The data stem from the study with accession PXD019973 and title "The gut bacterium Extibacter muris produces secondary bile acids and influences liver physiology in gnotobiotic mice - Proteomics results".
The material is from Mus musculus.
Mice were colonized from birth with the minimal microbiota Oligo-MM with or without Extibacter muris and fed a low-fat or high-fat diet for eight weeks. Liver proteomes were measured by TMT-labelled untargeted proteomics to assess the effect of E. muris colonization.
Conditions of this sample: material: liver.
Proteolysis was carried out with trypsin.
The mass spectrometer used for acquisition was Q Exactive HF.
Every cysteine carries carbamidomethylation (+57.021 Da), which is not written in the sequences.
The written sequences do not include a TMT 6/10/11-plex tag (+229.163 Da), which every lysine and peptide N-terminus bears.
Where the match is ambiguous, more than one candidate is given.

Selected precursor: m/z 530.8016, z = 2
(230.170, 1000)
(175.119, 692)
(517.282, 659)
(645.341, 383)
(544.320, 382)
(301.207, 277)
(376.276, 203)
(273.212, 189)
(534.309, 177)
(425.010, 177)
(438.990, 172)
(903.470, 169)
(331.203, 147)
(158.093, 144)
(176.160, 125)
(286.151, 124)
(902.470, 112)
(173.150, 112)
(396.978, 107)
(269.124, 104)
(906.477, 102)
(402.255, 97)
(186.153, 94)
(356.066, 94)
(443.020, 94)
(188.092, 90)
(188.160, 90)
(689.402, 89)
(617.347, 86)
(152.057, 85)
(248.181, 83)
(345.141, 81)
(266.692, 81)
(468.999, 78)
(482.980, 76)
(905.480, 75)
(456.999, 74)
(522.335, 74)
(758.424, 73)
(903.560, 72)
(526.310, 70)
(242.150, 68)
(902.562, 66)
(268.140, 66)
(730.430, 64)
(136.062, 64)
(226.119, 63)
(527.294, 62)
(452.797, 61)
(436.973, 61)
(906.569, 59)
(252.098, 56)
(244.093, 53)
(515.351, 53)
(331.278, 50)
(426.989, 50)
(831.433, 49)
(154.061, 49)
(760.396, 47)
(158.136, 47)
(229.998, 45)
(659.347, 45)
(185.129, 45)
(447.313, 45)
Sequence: ATDQLQR
ID confidence: confident
Modifications: only the fixed ones | Error: +1.0 ppm | Share of listed intensity explained: 53% | Bonds covered: 6 of 6 | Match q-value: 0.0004 | From protein: Syntaxin-12 (Stx12, Q9ER00) | Order taken from the database: none
Explained peaks:
(230.170, 1000) (cleaved tag)
(175.119, 692) (y1)
(517.282, 659) (b3)
(645.341, 383) (b4)
(544.320, 382) (y4)
(301.207, 277) (b1)
(376.276, 203) (unknown)
(273.212, 189) (a1)
(534.309, 177) (unknown)
(425.010, 177) (unknown)
(438.990, 172) (unknown)
(903.470, 169) (unknown)
(331.203, 147) (unknown)
(158.093, 144) (y1-NH3)
(176.160, 125) (unknown)
(286.151, 124) (y2-NH3)
(902.470, 112) (unknown)
(173.150, 112) (unknown)
(396.978, 107) (unknown)
(269.124, 104) (unknown)
(906.477, 102) (unknown)
(402.255, 97) (b2)
(186.153, 94) (unknown)
(356.066, 94) (unknown)
(443.020, 94) (unknown)
(188.092, 90) (unknown)
(188.160, 90) (unknown)
(689.402, 89) (unknown)
(617.347, 86) (a4)
(152.057, 85) (unknown)
(248.181, 83) (unknown)
(345.141, 81) (internal TDQ)
(266.692, 81) (unknown)
(468.999, 78) (unknown)
(482.980, 76) (unknown)
(905.480, 75) (unknown)
(456.999, 74) (unknown)
(522.335, 74) (unknown)
(758.424, 73) (b5)
(903.560, 72) (unknown)
(526.310, 70) (y4-H2O)
(242.150, 68) (unknown)
(902.562, 66) (unknown)
(268.140, 66) (unknown)
(730.430, 64) (a5)
(136.062, 64) (unknown)
(226.119, 63) (unknown)
(527.294, 62) (y4-NH3)
(452.797, 61) (unknown)
(436.973, 61) (unknown)
(906.569, 59) (unknown)
(252.098, 56) (unknown)
(244.093, 53) (unknown)
(515.351, 53) (unknown)
(331.278, 50) (unknown)
(426.989, 50) (unknown)
(831.433, 49) (unknown)
(154.061, 49) (unknown)
(760.396, 47) (y6)
(158.136, 47) (unknown)
(229.998, 45) (unknown)
(659.347, 45) (y5)
(185.129, 45) (unknown)
(447.313, 45) (unknown)